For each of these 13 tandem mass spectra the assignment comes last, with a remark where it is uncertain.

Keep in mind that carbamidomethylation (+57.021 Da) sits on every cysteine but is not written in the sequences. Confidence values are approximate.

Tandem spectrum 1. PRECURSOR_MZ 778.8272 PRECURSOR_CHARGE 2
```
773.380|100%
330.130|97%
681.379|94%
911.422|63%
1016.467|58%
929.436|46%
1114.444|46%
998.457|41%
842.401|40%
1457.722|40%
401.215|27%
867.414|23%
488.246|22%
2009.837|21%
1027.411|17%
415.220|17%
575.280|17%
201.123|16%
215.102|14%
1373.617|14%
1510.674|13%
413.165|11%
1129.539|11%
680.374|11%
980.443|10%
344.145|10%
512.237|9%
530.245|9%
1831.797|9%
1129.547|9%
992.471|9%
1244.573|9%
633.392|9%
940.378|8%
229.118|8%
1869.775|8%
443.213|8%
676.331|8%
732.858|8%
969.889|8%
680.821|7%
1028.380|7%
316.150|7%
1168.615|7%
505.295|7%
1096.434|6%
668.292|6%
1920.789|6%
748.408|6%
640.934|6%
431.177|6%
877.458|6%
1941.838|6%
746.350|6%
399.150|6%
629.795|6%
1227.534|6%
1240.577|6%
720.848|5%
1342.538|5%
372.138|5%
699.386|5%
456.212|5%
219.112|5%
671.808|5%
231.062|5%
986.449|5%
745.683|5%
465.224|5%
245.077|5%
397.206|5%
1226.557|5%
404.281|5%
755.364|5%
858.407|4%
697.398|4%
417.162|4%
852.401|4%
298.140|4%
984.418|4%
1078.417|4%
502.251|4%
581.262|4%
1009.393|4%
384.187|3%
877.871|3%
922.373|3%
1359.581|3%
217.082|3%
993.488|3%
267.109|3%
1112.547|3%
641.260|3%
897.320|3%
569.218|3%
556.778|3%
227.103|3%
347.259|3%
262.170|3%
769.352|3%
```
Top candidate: VDDLSSS(ph)PTSSPER
Reliability: almost certain
Modified residues: phosphorylation on S7 | Elemental formula: C59H98N17O30P
Identified fragments: {"773.380": "y7", "330.130": "b3", "1016.467": "y10-H3PO4", "929.436": "y9-H3PO4", "1114.444": "y10", "842.401": "y8-H3PO4", "401.215": "y3", "488.246": "y4", "1027.411": "y9", "415.220": "a4", "575.280": "y5", "201.123": "internal LS", "215.102": "b2", "344.145": "internal DDL", "512.237": "b5-H2O", "530.245": "b5", "1129.547": "y11-H3PO4", "1244.573": "y12-H3PO4", "940.378": "y8", "229.118": "internal DL", "443.213": "b4", "676.331": "y6", "316.150": "internal DLS", "1096.434": "y10-H2O", "431.177": "internal DDLS", "1227.534": "y11", "231.062": "internal DD", "465.224": "y9-H3PO4 2+", "755.364": "y7-H2O", "298.140": "internal DLS-H2O", "502.251": "a5", "1009.393": "y9-H2O", "384.187": "y3-NH3", "922.373": "y8-H2O", "227.103": "internal PE"}

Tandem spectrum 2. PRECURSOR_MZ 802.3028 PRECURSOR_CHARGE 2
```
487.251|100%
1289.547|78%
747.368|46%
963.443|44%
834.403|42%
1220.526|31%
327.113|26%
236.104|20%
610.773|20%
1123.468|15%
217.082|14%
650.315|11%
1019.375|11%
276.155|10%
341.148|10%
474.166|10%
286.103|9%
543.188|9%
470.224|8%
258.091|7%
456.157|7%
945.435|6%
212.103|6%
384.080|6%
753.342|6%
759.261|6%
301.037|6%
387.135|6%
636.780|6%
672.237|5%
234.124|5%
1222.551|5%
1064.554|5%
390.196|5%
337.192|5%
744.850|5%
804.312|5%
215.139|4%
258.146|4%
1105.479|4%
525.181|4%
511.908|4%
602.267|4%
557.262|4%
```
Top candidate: SES(ph)PCESPYPNEK
Reliability: almost certain
Modified residues: phosphorylation on S3 | Elemental formula: C63H95N16O29PS
Identified fragments: {"487.251": "y4", "1289.547": "y11-H3PO4", "747.368": "y6", "963.443": "y8", "834.403": "y7", "1220.526": "y10", "1123.468": "y9", "217.082": "b2", "650.315": "y5", "1019.375": "b9-H3PO4", "276.155": "y2", "341.148": "internal PNE", "474.166": "internal PCES", "286.103": "b3-H3PO4", "543.188": "b5-H3PO4", "470.224": "y4-NH3", "258.091": "internal PC", "945.435": "y8-H2O", "212.103": "internal PN", "384.080": "b3", "759.261": "b7-H3PO4", "387.135": "internal PCE", "390.196": "y3", "258.146": "y2-H2O"}

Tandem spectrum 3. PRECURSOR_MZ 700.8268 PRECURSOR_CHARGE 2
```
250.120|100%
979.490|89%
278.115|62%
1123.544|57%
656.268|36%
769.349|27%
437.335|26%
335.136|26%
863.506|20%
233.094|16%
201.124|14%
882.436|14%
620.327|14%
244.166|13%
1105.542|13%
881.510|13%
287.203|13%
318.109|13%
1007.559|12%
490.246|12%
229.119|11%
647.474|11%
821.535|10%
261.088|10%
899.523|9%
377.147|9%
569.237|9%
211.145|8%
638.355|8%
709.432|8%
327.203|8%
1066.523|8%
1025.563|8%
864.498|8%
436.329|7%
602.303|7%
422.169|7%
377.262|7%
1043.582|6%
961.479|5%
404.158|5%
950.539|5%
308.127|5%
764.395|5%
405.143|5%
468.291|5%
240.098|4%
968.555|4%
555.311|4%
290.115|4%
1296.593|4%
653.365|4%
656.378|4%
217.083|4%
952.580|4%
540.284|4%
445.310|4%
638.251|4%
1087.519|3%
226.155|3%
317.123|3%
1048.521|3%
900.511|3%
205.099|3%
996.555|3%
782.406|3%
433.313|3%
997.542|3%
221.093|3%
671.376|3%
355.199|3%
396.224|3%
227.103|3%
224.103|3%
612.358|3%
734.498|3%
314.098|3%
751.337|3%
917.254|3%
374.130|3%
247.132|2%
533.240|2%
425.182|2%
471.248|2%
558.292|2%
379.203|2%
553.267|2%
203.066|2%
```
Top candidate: NYGSPLISGST(ph)PK
Reliability: almost certain
Modified residues: phosphorylation on T11 | Elemental formula: C58H94N15O23P
Identified fragments: {"250.120": "a2", "979.490": "y9", "278.115": "b2", "1123.544": "y11", "656.268": "y6", "769.349": "y7", "335.136": "b3", "201.124": "internal IS", "882.436": "y8", "244.166": "y2", "1105.542": "y11-H2O", "881.510": "y9-H3PO4", "318.109": "b3-NH3", "490.246": "y9 2+", "261.088": "b2-NH3", "569.237": "y5", "211.145": "internal PL", "327.203": "y3-H3PO4", "1066.523": "y10", "1025.563": "y11-H3PO4", "422.169": "b4", "961.479": "y9-H2O", "404.158": "b4-H2O", "308.127": "internal YGS", "405.143": "b4-NH3", "290.115": "internal YGS-H2O", "638.251": "y6-H2O", "226.155": "y2-H2O", "317.123": "b3-H2O", "1048.521": "y10-H2O", "221.093": "internal YG", "671.376": "y7-H3PO4", "355.199": "internal GSPL", "751.337": "y7-H2O", "425.182": "y3", "558.292": "y6-H3PO4", "553.267": "y11-H2O 2+"}

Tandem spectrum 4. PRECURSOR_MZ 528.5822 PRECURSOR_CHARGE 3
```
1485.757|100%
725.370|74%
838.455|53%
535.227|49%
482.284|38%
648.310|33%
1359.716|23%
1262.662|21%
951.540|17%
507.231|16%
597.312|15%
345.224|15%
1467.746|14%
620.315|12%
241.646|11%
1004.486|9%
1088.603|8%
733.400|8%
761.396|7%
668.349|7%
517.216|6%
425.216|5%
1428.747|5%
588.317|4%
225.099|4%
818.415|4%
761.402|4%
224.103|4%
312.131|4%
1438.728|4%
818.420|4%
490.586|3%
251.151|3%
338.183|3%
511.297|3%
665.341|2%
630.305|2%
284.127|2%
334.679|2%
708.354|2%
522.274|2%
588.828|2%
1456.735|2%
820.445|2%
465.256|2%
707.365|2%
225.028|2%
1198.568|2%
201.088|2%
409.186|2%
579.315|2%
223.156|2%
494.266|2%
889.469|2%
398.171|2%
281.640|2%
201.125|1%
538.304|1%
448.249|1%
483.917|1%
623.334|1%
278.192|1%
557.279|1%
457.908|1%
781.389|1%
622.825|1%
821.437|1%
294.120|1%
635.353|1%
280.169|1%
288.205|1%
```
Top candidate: GS(ph)PSSHLLGADHGLR
Reliability: highly likely
Modified residues: phosphorylation on S2 | Elemental formula: C63H103N22O24P
Identified fragments: {"725.370": "y7", "838.455": "y8", "535.227": "b6-H3PO4", "482.284": "y4", "648.310": "b7-H3PO4", "1359.716": "y13", "1262.662": "y12", "951.540": "y9", "597.312": "y5", "345.224": "y3", "241.646": "y4 2+", "1004.486": "b11-H3PO4", "1088.603": "y10", "761.396": "b8-H3PO4", "668.349": "y6", "425.216": "internal SSHL", "1428.747": "y14-H3PO4", "588.317": "y11 2+", "225.099": "internal SH", "818.415": "b9-H3PO4", "224.103": "b3-H3PO4", "312.131": "internal SSH", "251.151": "internal HL", "338.183": "internal SHL", "334.679": "y6 2+", "820.445": "y8-H2O", "465.256": "y4-NH3", "707.365": "y7-H2O", "225.028": "b2", "1198.568": "b13-H3PO4", "409.186": "internal PSSH", "579.315": "y11-H2O 2+", "223.156": "internal HL-CO", "398.171": "b5-H3PO4", "622.825": "y12-H2O 2+", "294.120": "internal SSH-H2O", "635.353": "internal PSSHLL", "288.205": "y2"}

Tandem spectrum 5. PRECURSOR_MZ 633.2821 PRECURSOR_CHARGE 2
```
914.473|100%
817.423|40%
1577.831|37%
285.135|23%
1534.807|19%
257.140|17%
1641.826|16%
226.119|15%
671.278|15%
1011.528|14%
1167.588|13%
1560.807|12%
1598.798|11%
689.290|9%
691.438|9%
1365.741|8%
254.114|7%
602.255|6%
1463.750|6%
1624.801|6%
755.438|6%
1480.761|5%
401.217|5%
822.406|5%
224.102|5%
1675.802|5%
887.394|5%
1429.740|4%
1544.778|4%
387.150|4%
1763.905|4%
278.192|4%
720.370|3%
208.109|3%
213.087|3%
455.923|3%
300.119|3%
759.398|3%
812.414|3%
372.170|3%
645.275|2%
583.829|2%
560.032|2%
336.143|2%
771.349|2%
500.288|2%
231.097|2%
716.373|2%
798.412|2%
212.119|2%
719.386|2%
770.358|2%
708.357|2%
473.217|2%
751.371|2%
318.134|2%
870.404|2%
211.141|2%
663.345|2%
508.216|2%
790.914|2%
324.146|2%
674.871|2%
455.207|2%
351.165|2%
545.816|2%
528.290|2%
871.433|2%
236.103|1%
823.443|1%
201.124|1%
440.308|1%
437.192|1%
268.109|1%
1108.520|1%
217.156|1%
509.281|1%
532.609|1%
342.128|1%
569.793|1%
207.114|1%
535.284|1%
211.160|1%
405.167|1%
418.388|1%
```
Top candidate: SS(ph)PPPGYVPER
Reliability: about even
Other contenders: S(ph)SPPPGYVPER - about even
Too few site-determining ions to place the modification firmly.
Identified fragments for the leading candidate: {"914.473": "y8", "817.423": "y7", "1011.528": "y9", "254.114": "b3-H3PO4", "401.217": "y3", "720.370": "y6", "500.288": "y4", "663.345": "y5", "351.165": "b4-H3PO4"}

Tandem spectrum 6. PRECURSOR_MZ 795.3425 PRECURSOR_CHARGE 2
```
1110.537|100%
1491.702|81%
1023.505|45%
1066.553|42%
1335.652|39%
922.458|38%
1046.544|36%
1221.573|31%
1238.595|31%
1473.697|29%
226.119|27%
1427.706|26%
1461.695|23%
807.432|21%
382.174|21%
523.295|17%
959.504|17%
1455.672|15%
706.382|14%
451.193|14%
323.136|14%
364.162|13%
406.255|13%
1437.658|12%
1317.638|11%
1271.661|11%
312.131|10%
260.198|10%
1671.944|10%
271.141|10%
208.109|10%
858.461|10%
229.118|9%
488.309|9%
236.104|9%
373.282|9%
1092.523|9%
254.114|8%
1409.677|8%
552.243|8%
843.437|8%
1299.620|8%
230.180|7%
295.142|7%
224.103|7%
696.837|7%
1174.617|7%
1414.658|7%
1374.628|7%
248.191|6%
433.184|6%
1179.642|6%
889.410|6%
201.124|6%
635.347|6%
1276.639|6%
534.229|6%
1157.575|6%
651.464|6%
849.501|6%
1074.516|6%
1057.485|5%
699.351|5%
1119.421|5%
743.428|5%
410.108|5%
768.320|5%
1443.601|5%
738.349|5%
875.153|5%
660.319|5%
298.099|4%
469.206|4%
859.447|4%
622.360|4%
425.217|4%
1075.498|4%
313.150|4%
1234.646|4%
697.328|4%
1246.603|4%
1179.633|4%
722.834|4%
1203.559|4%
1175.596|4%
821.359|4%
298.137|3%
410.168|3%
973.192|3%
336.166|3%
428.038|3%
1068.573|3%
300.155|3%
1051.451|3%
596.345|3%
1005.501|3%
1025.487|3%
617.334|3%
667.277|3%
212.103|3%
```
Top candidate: SS(ph)PQSTDTAM(ox)DLLK
Reliability: about even
Other contenders: S(ph)SPQSTDTAM(ox)DLLK - about even
Too few site-determining ions to place the modification firmly.
Identified fragments for the leading candidate: {"1110.537": "y10", "1023.505": "y9", "1335.652": "y12", "922.458": "y8", "1046.544": "y10-CH4SO", "1221.573": "y11-NH3", "1238.595": "y11", "807.432": "y7", "382.174": "b4-H3PO4", "959.504": "y9-CH4SO", "706.382": "y6", "1317.638": "y12-H2O", "260.198": "y2", "858.461": "y8-CH4SO", "488.309": "y4", "373.282": "y3", "1092.523": "y10-H2O", "254.114": "b3-H3PO4", "295.142": "internal PQS-H2O", "635.347": "y5", "1119.421": "b11-H3PO4", "743.428": "y7-CH4SO", "469.206": "b5-H3PO4", "313.150": "internal PQS", "1005.501": "y9-H2O", "617.334": "y5-H2O"}

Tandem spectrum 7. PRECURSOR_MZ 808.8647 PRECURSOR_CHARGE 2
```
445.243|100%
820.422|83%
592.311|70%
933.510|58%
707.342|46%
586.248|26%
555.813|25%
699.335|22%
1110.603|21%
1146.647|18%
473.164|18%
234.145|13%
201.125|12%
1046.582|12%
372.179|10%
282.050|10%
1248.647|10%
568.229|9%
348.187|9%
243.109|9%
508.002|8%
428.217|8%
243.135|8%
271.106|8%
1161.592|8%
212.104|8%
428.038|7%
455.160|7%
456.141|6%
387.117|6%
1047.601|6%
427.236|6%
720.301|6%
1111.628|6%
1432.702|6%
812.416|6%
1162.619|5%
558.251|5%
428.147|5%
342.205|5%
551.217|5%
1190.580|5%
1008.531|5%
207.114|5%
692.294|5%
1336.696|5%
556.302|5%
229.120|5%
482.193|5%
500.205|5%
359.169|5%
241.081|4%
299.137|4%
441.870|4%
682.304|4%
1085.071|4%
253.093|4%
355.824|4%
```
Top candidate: NS(ph)SSDLLLDFPNSK
Reliability: highly likely
Other contenders: NSS(ph)SDLLLDFPNSK - less likely
Too few site-determining ions to place the modification firmly.
Modified residues: phosphorylation on S2 | Elemental formula: C66H106N17O28P
Identified fragments for the leading candidate: {"445.243": "y4", "820.422": "y7", "592.311": "y5", "933.510": "y8", "707.342": "y6", "586.248": "b6-H3PO4", "699.335": "b7-H3PO4", "473.164": "b5-H3PO4", "234.145": "y2", "201.125": "internal DL-CO", "1046.582": "y9", "282.050": "b2", "1248.647": "y11", "348.187": "y3", "428.217": "y4-NH3", "271.106": "b3-H3PO4", "212.104": "internal PN", "427.236": "y4-H2O", "812.416": "b8-H3PO4", "342.205": "internal DLL", "229.120": "internal DL", "299.137": "internal PNS"}

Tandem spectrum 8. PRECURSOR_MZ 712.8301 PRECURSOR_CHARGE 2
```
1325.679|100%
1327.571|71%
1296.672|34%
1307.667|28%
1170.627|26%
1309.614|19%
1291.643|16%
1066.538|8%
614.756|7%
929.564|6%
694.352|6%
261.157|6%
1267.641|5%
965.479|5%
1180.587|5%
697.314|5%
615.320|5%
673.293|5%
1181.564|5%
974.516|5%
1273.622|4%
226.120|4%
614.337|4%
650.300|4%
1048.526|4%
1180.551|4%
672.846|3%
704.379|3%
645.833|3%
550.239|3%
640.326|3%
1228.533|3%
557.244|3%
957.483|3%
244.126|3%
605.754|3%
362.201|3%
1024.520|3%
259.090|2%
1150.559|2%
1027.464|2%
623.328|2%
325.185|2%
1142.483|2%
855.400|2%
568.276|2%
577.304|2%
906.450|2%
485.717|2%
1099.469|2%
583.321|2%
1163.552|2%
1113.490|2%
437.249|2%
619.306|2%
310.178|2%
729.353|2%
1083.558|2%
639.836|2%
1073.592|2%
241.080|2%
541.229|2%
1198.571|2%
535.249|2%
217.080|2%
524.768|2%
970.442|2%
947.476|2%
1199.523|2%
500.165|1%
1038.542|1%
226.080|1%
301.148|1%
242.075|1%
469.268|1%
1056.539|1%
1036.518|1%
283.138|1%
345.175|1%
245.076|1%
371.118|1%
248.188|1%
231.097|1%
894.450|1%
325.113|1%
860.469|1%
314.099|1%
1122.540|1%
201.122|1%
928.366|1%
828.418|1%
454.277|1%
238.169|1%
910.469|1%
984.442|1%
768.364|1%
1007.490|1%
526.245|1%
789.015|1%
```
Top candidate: SS(ph)PVNRPSSATNK
Reliability: about even
Other contenders: S(ph)SPVNRPSSATNK - less likely
Too few site-determining ions to place the modification firmly.
Identified fragments for the leading candidate: {"1170.627": "y11", "1066.538": "b11-H3PO4", "261.157": "y2", "965.479": "b10-H3PO4", "1180.587": "b12-H3PO4", "974.516": "y9", "957.483": "y9-NH3", "244.126": "y2-NH3", "362.201": "y3", "623.328": "b6-H3PO4", "577.304": "y11-NH3 2+", "1056.539": "y10-NH3", "345.175": "y3-NH3", "894.450": "b9-H3PO4", "860.469": "y8"}

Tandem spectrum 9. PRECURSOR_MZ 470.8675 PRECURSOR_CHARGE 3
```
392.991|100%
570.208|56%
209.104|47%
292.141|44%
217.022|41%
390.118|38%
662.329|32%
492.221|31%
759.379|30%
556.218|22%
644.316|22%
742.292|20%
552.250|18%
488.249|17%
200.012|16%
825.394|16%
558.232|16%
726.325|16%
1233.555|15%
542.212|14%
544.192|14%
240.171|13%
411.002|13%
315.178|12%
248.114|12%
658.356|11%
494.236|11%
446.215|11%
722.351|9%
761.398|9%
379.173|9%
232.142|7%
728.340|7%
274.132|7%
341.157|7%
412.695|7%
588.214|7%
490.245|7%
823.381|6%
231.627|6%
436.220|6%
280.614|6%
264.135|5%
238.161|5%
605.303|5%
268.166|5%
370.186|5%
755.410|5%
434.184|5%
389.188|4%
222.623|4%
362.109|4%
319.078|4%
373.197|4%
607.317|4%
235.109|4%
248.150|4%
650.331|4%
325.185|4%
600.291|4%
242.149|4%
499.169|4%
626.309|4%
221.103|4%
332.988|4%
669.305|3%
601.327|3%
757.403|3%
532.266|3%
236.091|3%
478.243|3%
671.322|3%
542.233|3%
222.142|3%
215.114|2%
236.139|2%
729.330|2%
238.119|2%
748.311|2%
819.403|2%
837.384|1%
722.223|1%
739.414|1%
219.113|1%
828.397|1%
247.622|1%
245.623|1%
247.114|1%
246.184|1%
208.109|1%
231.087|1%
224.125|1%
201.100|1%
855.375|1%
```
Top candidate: Y(ph)LQAVVS(ph)SMPR
Reliability: less likely
Other contenders: YLQAVVS(ph)S(ph)MPR - less likely
Too few site-determining ions to place the modification firmly.
Identified fragments for the leading candidate: {"556.218": "b4", "490.245": "y4", "823.381": "b7-H3PO4", "757.403": "y7-H3PO4", "837.384": "y7-H2O", "245.623": "y4 2+", "855.375": "y7"}

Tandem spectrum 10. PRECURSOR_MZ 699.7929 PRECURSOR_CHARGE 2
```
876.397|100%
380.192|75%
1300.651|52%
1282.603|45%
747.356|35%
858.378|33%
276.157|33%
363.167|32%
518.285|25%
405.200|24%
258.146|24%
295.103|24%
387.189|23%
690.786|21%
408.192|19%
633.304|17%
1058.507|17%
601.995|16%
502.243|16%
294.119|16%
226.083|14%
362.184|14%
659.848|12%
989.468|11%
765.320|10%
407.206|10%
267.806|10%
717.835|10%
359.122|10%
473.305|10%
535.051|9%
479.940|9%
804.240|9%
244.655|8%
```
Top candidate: QNS(ph)IENDIEEK
Reliability: almost certain
Modified residues: phosphorylation on S3 | Elemental formula: C53H88N15O27P
Identified fragments: {"876.397": "y7", "747.356": "y6", "276.157": "y2", "518.285": "y4", "405.200": "y3", "258.146": "y2-H2O", "387.189": "y3-H2O", "690.786": "p-H2O 2+", "1058.507": "y9-H3PO4", "226.083": "b2-NH3", "359.122": "internal END"}

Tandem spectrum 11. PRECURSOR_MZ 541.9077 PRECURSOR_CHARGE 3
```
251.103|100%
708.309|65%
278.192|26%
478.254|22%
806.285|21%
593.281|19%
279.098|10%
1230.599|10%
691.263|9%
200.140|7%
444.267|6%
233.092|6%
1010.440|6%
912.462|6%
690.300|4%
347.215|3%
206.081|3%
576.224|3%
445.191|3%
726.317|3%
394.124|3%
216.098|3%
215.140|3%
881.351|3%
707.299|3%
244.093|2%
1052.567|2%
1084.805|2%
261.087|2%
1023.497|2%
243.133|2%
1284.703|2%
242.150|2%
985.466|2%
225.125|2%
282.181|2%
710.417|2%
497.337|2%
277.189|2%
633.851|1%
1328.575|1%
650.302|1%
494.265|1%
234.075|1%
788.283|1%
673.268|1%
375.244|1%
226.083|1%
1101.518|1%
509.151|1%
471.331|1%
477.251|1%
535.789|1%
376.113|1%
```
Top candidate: NELQEPCDS(ph)PKVK
Reliability: highly likely
Modified residues: phosphorylation on S9 | Elemental formula: C64H107N18O27PS
Identified fragments: {"1010.440": "y8", "912.462": "y8-H3PO4", "216.098": "a2", "244.093": "b2", "226.083": "b2-H2O", "471.331": "y4"}

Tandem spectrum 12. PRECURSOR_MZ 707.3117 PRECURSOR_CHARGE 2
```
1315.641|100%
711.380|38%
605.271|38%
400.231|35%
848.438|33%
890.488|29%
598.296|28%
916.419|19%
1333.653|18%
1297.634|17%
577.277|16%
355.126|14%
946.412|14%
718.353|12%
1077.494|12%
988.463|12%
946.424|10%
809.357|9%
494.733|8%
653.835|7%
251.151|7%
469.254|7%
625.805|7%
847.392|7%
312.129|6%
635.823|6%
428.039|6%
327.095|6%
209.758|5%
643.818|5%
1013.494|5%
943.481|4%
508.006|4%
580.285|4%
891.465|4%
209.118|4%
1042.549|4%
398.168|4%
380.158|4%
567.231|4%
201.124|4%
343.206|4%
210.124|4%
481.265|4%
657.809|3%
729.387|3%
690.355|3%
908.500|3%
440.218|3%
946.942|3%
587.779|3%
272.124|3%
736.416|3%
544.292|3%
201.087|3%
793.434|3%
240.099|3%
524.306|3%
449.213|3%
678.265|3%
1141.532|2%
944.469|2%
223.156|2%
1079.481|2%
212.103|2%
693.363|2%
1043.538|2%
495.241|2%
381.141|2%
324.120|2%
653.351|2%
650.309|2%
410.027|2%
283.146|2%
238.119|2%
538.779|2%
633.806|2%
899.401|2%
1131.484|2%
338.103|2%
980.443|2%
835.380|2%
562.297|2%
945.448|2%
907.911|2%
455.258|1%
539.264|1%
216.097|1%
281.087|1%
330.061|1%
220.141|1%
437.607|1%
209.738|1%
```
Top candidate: (pyro)-QQDLHLES(ph)PQR
Reliability: almost certain
Modified residues: cyclisation to pyroglutamate on the N-terminus and phosphorylation on S8 | Elemental formula: C56H89N18O23P
Identified fragments: {"711.380": "y6-H3PO4", "605.271": "b5", "400.231": "y3", "848.438": "y7-H3PO4", "598.296": "y5-H3PO4", "916.419": "b8-H3PO4", "577.277": "a5", "355.126": "b3", "946.412": "y7", "718.353": "b6", "809.357": "y6", "469.254": "y4-H3PO4", "847.392": "b7", "567.231": "y4", "481.265": "y8-H3PO4 2+", "690.355": "a6", "240.099": "b2", "678.265": "y5-H2O", "1141.532": "b10-H3PO4", "212.103": "a2", "538.779": "y9-H3PO4 2+", "338.103": "b3-NH3"}

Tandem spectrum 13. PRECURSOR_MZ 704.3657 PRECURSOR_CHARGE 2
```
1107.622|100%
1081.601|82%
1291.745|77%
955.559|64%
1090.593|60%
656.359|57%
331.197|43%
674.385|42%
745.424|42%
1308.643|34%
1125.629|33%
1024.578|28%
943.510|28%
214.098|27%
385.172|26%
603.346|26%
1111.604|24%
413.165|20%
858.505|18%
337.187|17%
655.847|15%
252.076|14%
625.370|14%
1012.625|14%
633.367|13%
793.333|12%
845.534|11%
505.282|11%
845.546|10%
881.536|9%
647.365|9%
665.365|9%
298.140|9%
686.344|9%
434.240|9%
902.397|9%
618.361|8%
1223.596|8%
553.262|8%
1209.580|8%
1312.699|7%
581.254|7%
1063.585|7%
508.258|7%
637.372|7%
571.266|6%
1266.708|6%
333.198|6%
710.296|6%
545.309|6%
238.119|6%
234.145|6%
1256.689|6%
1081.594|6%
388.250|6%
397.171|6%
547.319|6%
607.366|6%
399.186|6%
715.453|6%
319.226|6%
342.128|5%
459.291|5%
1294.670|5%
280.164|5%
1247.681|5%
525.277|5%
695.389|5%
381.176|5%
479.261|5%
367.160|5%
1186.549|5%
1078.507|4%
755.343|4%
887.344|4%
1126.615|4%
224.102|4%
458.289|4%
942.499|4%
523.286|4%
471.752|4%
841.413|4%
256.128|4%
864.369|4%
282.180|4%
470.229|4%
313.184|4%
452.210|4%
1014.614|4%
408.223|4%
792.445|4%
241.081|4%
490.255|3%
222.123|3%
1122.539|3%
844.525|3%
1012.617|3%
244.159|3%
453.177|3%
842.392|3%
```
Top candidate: AITS(ph)PLAAGSKPSK
Reliability: highly likely
Other contenders: AIT(ph)SPLAAGSKPSK - less likely
Too few site-determining ions to place the modification firmly.
Modified residues: phosphorylation on S4 | Elemental formula: C58H103N16O22P
Identified fragments for the leading candidate: {"955.559": "y10", "331.197": "y3", "674.385": "y7", "745.424": "y8", "1125.629": "y12-H3PO4", "1024.578": "y11-H3PO4", "603.346": "y6", "858.505": "y9", "1223.596": "y12", "553.262": "y11-NH3 2+", "234.145": "y2", "459.291": "y4", "282.180": "internal PLA", "313.184": "y3-H2O", "453.177": "b4"}

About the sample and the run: The origin of the sample is Homo sapiens. Cleaved with trypsin. Recorded on Q Exactive HF-X. Where isotope peaks gave a fragment's charge, it was converted to its singly charged m/z.